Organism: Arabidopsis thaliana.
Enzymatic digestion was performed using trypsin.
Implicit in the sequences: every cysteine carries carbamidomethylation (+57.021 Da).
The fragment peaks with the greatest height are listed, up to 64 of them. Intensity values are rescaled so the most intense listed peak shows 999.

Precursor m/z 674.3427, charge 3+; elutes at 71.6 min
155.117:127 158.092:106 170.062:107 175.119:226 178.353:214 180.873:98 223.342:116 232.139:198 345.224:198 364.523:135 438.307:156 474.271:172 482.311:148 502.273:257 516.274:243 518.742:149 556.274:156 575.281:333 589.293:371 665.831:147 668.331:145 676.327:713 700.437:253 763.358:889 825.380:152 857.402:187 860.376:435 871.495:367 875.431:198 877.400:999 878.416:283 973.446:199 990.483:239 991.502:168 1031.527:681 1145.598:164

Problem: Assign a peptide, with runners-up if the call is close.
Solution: KPVLYVGGGCLNSSDELGR
Reliability: 0.99

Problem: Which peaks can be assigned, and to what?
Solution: y1-NH3 at 158.092, y1 at 175.119, y2 at 232.139, y3 at 345.224, b4 at 438.307, y4 at 474.271, b10 2+ at 516.274, y5 at 589.293, precursor-H2O 3+ at 668.331, y6 at 676.327, b6 at 700.437, y7 at 763.358, y8-NH3 at 860.376, b9 at 871.495, y8 at 877.400, y9 at 990.483, b10 at 1031.527

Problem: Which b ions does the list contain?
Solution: b4, b6, b9 and b10.